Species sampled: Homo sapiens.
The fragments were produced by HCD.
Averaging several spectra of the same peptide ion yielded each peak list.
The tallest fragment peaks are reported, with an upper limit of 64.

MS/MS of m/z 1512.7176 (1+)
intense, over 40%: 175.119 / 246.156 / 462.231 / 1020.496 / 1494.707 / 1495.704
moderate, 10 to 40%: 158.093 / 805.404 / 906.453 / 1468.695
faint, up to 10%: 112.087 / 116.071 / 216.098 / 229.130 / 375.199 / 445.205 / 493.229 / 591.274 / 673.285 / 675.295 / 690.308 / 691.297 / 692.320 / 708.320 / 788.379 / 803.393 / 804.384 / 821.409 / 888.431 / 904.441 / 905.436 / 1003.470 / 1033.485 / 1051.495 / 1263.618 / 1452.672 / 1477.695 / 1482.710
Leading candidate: YSLENTLTESEAR (0.99)
Modified residues: none; Chemical formula: C63H101N17O26; Intensity explained: 87%; Protein match: Keratin, type I cuticular Ha3-II (KRT33B, Q14525); Residues: 294-306; Species: Homo sapiens; Residues whose order the peaks leave open: Y1-E4
Peak assignments:
y1 175.119
y2 246.156
y3 375.199
y4 462.231
y5 591.274
y6 692.320
y7 805.404
y8 906.453
y9 1020.496
b4 493.229
b6 708.320
b7 821.409
b9 1051.495
y6-NH3 675.295
y7-NH3 788.379
y9-NH3 1003.470
b6-H2O 690.308
b6-NH3 691.297
b7-H2O 803.393
b7-NH3 804.384
b8-H2O 904.441
b9-H2O 1033.485
prec-H2O 1494.707
prec-NH3 1495.704
NT internal 216.098
immonium R-NH3 112.087